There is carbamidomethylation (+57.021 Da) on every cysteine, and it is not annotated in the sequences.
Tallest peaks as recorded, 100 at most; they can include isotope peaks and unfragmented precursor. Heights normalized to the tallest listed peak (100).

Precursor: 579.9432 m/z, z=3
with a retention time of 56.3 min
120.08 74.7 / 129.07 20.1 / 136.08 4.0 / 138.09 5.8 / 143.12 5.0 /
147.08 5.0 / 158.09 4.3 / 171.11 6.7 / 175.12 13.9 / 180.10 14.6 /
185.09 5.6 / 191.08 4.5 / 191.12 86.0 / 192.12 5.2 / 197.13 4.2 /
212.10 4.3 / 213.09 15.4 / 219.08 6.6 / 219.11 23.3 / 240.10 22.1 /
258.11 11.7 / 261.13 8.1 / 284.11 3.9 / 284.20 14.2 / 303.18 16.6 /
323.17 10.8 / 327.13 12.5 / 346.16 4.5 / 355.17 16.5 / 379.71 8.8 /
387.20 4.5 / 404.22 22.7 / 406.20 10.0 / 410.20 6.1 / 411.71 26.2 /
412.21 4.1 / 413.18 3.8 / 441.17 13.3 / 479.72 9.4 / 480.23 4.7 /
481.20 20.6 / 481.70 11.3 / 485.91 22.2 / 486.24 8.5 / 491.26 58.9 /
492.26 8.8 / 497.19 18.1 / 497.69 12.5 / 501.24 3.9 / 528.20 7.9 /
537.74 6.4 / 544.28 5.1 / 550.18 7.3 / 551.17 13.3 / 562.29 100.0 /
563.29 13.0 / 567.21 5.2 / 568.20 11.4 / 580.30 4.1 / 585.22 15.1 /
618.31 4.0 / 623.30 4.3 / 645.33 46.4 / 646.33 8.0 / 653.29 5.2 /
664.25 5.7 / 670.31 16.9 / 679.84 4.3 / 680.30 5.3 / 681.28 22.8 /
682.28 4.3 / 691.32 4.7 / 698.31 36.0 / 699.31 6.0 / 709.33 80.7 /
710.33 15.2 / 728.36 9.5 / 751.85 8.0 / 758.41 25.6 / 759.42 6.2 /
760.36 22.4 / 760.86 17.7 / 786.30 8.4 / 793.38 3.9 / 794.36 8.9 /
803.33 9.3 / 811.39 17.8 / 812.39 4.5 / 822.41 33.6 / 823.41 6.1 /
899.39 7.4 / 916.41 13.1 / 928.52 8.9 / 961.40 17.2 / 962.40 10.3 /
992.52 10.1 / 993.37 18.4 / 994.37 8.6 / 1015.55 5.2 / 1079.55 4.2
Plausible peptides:
#1 AFPDNNSGIIM[Oxidation]ASTGAR (confidence 99%)
Modifications: oxidation on M11; Calculated mass: 1736.8152 Da; Share of listed intensity explained: 69%; Protein match: Multifunctional fusion protein (rpoA, A0A060HJ87); Protein positions: 768-784; Measured neutral mass: 1736.808 Da; Residues the ladder does not order: A1-F2, P3-N6, G15-A16
Explained peaks:
y1 175.12
y3 303.18
y4 404.22
y5 491.26
y6 562.29
y7 709.33
y7^2+ 355.17
y8 822.41
y8^2+ 411.71
y10 992.52
y11 1079.55
y15^2+ 760.36
b2 219.11
b8 803.33
b9 916.41
y1-NH3 158.09
y4-NH3 387.20
y6-H2O 544.28
y7-CH4SO 645.33
y7-H2O 691.32
y7-CH4SO^2+ 323.17
y7-H2O^2+ 346.16
y8-CH4SO 758.41
y8-CH4SO^2+ 379.71
y10-CH4SO 928.52
y11-CH4SO 1015.55
y15-CH4SO^2+ 728.36
y15-NH3^2+ 751.85
b4-H2O 413.18
b5-NH3 528.20
b8-NH3 786.30
b9-NH3 899.39
a2 191.12
internal GA 129.07
internal GI-CO 143.12
internal GI 171.11
internal PD-CO 185.09
internal M[Oxidation]A-CO 191.08
internal PD 213.09
internal M[Oxidation]A 219.08
internal IM[Oxidation] 261.13
internal GII 284.20
internal PDN 327.13
internal PDNN 441.17
internal PDNNSG 585.22
immonium F 120.08
a2 isotope 192.12
y8^2+ isotope 412.21
y5 isotope 492.26
y6 isotope 563.29
y7-CH4SO isotope 646.33
y7 isotope 710.33
y8-CH4SO isotope 759.42
y15^2+ isotope 760.86
y8 isotope 823.41

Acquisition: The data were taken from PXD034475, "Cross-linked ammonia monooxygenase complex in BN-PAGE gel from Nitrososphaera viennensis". Organism of origin: Nitrososphaera viennensis EN76. Experimental condition: strain: EN76; material: membrane protein complex (ammonia monooxygenase band); treatment: DSSO cross-linking; medium: freshwater medium with ammonium chloride and pyruvate, continuous culture; extract: DDM membrane extract, BN-PAGE band 7. The digesting enzyme was trypsin. Instrument used: Q Exactive HF. Fragmentation used: HCD.